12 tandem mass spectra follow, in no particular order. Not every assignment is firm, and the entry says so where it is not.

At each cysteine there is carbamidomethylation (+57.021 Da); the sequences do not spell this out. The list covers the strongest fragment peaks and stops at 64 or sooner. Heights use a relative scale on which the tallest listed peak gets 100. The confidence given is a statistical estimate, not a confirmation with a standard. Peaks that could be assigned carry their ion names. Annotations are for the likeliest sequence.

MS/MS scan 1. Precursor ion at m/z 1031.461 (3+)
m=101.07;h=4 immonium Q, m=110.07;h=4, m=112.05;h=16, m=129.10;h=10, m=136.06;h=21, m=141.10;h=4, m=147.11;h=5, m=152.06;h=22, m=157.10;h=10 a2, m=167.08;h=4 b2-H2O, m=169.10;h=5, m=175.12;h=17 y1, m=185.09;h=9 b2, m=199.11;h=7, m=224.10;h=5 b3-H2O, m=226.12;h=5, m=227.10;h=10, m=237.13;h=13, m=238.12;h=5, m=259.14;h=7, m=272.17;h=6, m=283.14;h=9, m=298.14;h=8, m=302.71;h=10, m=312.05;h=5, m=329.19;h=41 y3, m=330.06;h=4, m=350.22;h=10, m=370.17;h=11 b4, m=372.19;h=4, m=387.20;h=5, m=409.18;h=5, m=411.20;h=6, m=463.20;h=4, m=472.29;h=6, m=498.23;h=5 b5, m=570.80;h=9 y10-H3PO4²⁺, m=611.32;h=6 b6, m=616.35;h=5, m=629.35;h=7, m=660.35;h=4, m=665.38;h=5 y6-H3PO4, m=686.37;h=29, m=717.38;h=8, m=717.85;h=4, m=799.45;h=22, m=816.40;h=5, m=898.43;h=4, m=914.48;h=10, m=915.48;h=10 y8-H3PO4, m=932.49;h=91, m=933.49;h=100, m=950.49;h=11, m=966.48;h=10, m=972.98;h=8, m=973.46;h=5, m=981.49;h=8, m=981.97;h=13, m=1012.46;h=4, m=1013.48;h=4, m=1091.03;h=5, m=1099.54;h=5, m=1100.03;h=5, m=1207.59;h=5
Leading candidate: SPGQQLSPTSPTGYSPTS(+79.97)PQYSPRT(+79.97)PGR at M+1 [outside chance, 15%] / SPGQQLSPTSPTGYSPTS(+79.97)PQYS(+79.97)PRTPGR at M+1 [outside chance, 10%] / SPGQQLS(+79.97)PTSPTGYSPTSPQYSPRT(+79.97)PGR at M+1 [outside chance, 10%] / SPGQQLSPTSPTGYS(+79.97)PTSPQYSPRT(+79.97)PGR at M+1 [outside chance, 5%]
Positional isomers that this scan does not fully resolve.

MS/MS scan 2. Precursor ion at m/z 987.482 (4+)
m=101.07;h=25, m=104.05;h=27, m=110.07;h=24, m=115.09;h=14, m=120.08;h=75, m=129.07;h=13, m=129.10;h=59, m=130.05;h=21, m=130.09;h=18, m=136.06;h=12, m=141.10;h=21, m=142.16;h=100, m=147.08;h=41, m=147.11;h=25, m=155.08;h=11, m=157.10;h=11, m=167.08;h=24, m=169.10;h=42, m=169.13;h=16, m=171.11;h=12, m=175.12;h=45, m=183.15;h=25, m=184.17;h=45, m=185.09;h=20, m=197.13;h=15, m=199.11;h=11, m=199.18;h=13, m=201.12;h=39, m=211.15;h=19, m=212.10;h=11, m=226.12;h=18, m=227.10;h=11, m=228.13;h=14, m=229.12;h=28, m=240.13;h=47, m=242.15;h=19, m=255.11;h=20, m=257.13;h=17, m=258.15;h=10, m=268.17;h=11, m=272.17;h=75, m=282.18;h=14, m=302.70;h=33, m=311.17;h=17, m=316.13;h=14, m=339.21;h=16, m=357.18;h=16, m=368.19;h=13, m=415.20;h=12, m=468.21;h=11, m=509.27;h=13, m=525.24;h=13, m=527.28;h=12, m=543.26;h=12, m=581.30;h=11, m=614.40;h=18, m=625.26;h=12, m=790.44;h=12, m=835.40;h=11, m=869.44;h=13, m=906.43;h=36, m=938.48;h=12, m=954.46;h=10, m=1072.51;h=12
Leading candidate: not identified

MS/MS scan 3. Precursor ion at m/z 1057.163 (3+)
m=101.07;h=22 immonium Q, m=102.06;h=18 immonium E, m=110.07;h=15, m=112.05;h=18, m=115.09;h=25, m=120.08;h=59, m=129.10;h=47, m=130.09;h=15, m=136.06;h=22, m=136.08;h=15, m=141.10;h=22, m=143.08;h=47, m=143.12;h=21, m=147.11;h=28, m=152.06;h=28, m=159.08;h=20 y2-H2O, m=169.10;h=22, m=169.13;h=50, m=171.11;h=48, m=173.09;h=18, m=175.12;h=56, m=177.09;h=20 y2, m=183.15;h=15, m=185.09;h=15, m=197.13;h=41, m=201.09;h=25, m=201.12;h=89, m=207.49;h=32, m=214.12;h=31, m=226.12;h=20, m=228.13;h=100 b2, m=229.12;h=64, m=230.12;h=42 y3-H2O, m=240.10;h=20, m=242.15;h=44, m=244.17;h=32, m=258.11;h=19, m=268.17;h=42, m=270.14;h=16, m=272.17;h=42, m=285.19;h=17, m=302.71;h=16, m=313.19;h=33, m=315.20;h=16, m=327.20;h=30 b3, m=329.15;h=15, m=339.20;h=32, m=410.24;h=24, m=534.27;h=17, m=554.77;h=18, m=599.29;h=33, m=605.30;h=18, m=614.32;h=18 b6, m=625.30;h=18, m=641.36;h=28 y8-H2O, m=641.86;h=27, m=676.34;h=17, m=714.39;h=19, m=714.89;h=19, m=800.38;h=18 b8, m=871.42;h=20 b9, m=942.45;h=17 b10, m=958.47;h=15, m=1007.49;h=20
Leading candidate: INVSEAGEAATTAATSVAEQQSS(+79.97)QPVAAAVAAS at M+2 [outside chance, 25%] / INVSEAGEAATTAATSVAEQQS(+79.97)SQPVAAAVAAS at M+2 [outside chance, 15%] / INVSEAGEAATT(+79.97)AATSVAEQQSSQPVAAAVAAS at M+2 [outside chance, 5%] / INVSEAGEAAT(+79.97)TAATSVAEQQSSQPVAAAVAAS at M+2 [outside chance, 5%]
Positional isomers that this scan does not fully resolve.

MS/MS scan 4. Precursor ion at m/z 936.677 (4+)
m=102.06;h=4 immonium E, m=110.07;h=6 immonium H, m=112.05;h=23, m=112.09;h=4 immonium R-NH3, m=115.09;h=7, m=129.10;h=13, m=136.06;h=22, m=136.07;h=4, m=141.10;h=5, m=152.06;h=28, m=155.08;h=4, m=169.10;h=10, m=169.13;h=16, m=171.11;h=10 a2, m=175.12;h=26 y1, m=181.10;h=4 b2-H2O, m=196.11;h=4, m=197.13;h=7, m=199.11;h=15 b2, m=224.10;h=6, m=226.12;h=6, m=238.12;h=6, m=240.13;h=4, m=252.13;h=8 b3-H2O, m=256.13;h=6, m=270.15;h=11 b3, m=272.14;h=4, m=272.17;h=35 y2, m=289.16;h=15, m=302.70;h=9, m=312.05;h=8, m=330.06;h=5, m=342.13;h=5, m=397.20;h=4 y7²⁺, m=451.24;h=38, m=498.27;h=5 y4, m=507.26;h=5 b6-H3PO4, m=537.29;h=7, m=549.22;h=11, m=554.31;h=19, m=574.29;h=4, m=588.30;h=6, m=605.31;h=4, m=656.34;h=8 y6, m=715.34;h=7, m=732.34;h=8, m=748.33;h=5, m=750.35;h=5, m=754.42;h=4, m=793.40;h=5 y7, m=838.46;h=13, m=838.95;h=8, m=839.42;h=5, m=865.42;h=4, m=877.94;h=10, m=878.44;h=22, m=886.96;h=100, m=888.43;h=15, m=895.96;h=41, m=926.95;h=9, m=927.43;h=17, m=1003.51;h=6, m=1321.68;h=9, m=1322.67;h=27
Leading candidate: TPAPAS(+79.97)PEASRIPAES(+79.97)PKANQNAQS(+79.97)PIHSAPEPR [uncertain, 45%] / TPAPAS(+79.97)PEAS(+79.97)RIPAES(+79.97)PKANQNAQSPIHSAPEPR [outside chance, 10%] / TPAPAS(+79.97)PEAS(+79.97)RIPAESPKANQNAQS(+79.97)PIHSAPEPR [outside chance, 10%] / TPAPASPEAS(+79.97)RIPAES(+79.97)PKANQNAQS(+79.97)PIHSAPEPR [outside chance, 5%]
Positional isomers that this scan does not fully resolve.

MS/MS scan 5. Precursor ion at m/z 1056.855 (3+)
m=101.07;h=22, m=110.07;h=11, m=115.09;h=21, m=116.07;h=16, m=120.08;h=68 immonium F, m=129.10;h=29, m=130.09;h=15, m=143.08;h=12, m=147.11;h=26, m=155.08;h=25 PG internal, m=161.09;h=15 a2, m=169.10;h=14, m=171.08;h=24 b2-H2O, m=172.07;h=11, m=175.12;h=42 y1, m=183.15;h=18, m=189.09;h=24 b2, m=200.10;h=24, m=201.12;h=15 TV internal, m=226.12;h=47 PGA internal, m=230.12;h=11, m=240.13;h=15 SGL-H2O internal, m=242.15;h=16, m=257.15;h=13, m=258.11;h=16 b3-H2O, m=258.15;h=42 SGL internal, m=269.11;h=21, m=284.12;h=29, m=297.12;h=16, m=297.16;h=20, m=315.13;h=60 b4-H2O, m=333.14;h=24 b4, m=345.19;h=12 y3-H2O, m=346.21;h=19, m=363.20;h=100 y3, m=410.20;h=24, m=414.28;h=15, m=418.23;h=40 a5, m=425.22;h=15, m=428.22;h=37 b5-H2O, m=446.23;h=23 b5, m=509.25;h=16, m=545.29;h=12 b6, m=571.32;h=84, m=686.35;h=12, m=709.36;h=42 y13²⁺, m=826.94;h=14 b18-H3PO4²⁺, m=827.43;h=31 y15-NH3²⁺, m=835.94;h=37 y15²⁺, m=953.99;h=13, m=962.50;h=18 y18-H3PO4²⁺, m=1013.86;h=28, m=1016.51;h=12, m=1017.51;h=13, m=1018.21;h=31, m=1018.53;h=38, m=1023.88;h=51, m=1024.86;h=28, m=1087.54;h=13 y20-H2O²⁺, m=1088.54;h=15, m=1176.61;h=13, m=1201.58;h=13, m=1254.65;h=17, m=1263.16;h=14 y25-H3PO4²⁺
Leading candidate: STSGLVSSGTVGLPSS(+79.97)PRPGANRFPSLDSTR at M+1 [favoured, 80%] / STSGLVSSGTVGLPS(+79.97)SPRPGANRFPSLDSTR at M+1 [outside chance, 5%]
Positional isomers that this scan does not fully resolve.
Species: Neurospora crassa

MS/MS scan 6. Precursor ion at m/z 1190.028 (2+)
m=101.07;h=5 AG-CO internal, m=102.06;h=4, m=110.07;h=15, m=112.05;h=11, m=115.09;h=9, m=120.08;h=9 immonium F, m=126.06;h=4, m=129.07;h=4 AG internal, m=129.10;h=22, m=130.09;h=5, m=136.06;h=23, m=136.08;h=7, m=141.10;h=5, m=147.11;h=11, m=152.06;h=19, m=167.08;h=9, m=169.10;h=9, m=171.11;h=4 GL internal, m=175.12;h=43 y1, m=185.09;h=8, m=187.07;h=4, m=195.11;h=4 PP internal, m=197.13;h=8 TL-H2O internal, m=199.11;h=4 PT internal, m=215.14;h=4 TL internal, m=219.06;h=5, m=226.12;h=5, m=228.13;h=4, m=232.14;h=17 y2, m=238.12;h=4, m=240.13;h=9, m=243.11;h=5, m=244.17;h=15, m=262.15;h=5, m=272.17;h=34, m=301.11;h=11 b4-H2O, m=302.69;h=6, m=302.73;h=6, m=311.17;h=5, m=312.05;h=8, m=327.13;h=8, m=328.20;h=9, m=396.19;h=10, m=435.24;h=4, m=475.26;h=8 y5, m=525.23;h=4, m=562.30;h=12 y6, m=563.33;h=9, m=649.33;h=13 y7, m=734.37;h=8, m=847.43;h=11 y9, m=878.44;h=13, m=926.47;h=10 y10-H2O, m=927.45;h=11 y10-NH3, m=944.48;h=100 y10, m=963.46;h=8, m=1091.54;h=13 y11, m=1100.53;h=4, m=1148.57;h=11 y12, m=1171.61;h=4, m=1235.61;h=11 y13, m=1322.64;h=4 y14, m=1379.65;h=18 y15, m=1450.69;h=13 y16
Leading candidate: SSSGLS(+79.97)DTLAGSSGFPPTSSGSVGR at M+1 [outside chance, 25%] / SSS(+79.97)GLSDTLAGSSGFPPTSSGSVGR at M+1 [outside chance, 20%] / S(+79.97)SSGLSDTLAGSSGFPPTSSGSVGR at M+1 [outside chance, 20%] / SSSGLSDT(+79.97)LAGSSGFPPTSSGSVGR at M+1 [outside chance, 20%]
Positional isomers that this scan does not fully resolve.

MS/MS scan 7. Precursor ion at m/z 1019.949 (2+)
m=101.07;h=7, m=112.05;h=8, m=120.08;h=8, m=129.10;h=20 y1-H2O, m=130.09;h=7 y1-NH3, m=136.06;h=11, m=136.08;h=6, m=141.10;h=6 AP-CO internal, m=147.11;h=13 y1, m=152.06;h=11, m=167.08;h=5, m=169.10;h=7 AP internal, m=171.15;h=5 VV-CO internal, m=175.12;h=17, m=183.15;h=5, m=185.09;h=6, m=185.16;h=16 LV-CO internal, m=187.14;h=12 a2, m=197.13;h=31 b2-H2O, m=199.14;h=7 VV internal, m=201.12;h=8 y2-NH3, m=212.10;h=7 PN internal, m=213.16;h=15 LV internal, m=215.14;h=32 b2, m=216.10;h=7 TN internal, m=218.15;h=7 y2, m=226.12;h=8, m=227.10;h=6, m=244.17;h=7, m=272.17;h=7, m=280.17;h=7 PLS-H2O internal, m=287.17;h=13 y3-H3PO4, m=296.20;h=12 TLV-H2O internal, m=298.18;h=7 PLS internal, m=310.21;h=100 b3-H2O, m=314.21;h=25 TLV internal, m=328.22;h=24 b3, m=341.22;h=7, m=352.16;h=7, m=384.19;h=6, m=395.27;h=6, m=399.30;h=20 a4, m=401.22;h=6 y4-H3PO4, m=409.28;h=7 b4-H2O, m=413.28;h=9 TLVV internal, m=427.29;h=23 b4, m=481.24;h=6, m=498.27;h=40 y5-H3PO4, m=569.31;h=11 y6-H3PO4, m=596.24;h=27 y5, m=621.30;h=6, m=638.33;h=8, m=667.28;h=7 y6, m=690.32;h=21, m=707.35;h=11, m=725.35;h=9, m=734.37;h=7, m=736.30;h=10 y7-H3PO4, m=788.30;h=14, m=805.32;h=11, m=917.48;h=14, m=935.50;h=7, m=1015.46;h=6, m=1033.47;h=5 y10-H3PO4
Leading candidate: LTLVVTNS(+79.97)PLSS(+79.97)APNS(+79.97)AK [favoured, 65%] / LTLVVTNS(+79.97)PLS(+79.97)SAPNS(+79.97)AK [outside chance, 20%] / LTLVVT(+79.97)NSPLSS(+79.97)APNS(+79.97)AK [outside chance, 10%]
Positional isomers that this scan does not fully resolve.
Species: Neurospora crassa

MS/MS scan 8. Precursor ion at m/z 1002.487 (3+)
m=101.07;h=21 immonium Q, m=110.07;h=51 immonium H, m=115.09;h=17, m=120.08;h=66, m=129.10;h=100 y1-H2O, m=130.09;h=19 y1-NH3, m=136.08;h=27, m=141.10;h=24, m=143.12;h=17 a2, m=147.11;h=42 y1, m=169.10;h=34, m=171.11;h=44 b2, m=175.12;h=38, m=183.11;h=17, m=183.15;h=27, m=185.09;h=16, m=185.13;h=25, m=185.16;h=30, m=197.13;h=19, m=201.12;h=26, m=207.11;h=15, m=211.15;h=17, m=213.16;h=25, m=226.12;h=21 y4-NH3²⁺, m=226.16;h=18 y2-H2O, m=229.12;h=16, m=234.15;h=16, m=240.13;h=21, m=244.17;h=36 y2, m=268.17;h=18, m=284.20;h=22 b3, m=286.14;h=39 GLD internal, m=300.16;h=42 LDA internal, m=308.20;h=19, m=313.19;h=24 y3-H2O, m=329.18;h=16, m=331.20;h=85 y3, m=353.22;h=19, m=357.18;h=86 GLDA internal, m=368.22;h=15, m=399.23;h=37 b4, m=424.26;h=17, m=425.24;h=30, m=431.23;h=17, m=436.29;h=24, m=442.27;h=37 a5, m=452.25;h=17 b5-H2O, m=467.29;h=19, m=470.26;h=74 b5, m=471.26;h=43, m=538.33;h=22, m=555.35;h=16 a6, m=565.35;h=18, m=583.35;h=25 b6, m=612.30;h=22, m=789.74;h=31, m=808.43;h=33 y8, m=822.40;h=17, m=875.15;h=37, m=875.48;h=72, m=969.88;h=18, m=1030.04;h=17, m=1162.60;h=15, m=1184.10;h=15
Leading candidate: LGLDAILGQSSTAVSNTDGKTS(+79.97)PVGSHSPK at M+1 [uncertain, 55%] / LGLDAILGQSSTAVSNTDGKT(+79.97)SPVGSHSPK at M+1 [outside chance, 15%] / LGLDAILGQSSTAVS(+79.97)NTDGKTSPVGSHSPK at M+1 [outside chance, 5%] / LGLDAILGQSSTAVSNT(+79.97)DGKTSPVGSHSPK at M+1 [outside chance, 5%]
Positional isomers that this scan does not fully resolve.
Species: Neurospora crassa

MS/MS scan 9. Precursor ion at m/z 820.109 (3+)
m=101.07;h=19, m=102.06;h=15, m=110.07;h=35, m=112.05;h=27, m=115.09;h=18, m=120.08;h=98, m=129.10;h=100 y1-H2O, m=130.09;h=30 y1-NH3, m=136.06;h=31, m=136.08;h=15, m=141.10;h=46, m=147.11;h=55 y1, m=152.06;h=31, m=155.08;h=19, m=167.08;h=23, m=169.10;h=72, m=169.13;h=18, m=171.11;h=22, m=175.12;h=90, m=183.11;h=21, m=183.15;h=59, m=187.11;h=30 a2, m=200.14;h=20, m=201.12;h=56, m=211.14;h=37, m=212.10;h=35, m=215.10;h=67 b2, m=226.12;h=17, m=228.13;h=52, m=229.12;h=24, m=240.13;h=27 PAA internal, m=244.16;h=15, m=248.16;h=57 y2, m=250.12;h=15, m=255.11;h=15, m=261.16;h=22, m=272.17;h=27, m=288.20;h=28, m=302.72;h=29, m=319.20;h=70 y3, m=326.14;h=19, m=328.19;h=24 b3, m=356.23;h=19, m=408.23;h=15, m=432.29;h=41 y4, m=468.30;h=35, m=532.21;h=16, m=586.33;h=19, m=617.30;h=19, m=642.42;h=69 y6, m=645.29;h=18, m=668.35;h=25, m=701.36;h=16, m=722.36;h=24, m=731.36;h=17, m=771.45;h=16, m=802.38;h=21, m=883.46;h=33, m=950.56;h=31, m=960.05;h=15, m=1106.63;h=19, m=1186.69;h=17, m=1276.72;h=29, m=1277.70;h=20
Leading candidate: VDINPAALSRPSVNIST(+79.97)PILATK at M+1 [uncertain, 40%] / VDINPAALSRPSVNIS(+79.97)TPILATK at M+1 [outside chance, 30%] / VDINPAALSRPS(+79.97)VNISTPILATK at M+1 [outside chance, 10%]
Positional isomers that this scan does not fully resolve.

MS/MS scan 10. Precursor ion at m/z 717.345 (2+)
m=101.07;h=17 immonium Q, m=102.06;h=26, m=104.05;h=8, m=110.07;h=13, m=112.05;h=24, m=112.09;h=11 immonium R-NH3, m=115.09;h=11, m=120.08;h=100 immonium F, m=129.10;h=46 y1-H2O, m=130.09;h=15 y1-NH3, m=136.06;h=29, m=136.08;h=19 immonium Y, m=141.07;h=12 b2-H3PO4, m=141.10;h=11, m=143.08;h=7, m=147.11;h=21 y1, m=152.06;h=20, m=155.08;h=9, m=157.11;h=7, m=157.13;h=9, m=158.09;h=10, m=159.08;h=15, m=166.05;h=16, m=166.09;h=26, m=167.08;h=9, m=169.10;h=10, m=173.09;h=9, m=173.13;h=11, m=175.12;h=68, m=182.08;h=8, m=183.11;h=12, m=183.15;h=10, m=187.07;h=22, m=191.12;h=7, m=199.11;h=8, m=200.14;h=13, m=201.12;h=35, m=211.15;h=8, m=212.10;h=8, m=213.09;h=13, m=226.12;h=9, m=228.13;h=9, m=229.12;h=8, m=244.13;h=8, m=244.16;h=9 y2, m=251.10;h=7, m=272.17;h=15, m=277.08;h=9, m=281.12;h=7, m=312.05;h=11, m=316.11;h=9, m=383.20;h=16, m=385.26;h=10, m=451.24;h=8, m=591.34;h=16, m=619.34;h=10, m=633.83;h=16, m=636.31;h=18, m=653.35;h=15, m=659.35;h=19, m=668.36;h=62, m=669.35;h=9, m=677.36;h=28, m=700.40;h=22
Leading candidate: T(+79.97)GNQRKGGYFPK at M+1 [outside chance, 30%]

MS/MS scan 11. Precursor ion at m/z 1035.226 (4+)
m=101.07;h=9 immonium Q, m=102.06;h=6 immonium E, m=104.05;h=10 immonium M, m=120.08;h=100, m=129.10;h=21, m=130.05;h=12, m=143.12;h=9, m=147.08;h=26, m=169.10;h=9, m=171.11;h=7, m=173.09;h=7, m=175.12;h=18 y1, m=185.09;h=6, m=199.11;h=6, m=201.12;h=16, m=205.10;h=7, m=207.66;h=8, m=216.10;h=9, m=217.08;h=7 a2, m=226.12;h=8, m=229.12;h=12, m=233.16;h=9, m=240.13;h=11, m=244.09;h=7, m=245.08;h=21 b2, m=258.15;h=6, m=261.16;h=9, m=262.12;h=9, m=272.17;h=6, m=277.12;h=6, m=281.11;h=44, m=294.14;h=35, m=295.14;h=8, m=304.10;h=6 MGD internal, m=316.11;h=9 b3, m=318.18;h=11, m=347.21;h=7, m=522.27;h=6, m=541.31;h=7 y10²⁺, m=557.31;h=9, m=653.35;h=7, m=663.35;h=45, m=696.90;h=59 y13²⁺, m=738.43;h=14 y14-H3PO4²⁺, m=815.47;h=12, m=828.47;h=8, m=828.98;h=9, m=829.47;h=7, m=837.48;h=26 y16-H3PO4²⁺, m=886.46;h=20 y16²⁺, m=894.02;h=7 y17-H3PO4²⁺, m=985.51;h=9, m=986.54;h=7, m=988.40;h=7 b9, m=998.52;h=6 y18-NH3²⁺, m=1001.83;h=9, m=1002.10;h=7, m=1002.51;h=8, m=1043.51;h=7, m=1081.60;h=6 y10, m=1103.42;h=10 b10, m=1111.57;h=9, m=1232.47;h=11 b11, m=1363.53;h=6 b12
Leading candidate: DEASEDRNADEMGDSVSDLSQLPTT(+79.97)PTISTRPGPTPLR at M+2 [probable, 85%]
Modifications: phosphorylation on T25 | Formula: C166H272N49O70PS | Bonds covered: 10 of 37 | Species: Neurospora crassa

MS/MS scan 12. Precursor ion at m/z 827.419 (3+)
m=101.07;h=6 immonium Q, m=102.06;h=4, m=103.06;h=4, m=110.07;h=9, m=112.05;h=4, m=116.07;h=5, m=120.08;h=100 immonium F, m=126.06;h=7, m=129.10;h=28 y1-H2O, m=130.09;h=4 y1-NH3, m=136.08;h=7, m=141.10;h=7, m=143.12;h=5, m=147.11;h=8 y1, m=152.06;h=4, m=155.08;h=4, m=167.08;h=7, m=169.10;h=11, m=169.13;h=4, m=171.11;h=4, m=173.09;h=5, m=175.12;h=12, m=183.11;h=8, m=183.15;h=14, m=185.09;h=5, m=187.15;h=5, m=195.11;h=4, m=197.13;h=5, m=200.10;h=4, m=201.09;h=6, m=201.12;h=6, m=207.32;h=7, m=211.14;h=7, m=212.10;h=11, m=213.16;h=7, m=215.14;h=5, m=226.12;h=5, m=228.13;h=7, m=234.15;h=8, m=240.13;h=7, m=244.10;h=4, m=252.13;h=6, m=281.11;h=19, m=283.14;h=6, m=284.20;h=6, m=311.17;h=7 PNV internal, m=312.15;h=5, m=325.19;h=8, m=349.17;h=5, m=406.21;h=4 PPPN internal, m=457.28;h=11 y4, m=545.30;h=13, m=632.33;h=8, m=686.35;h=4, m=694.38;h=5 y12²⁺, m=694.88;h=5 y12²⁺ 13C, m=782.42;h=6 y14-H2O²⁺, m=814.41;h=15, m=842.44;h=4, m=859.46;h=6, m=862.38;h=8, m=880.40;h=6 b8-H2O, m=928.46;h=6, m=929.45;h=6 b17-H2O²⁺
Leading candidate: ARTTSLST(+79.97)PPPPNQFSLFPNVK at M+1 [outside chance, 10%] / ARTTSLSTPPPPNQFS(+79.97)LFPNVK at M+1 [outside chance, 10%] / ARTTSLS(+79.97)TPPPPNQFSLFPNVK at M+1 [outside chance, 5%] / ARTTS(+79.97)LSTPPPPNQFSLFPNVK at M+1 [outside chance, 5%]
Positional isomers that this scan does not fully resolve.

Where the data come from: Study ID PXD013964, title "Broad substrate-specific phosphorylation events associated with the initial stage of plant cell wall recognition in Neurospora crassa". The sample was obtained from Neurospora crassa. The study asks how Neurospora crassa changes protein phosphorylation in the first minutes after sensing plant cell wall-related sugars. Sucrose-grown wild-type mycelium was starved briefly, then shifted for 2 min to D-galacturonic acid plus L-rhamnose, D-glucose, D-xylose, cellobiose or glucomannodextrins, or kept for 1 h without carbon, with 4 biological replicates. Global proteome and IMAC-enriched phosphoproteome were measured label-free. The digesting enzyme was trypsin. Mass spectrometer: Q Exactive.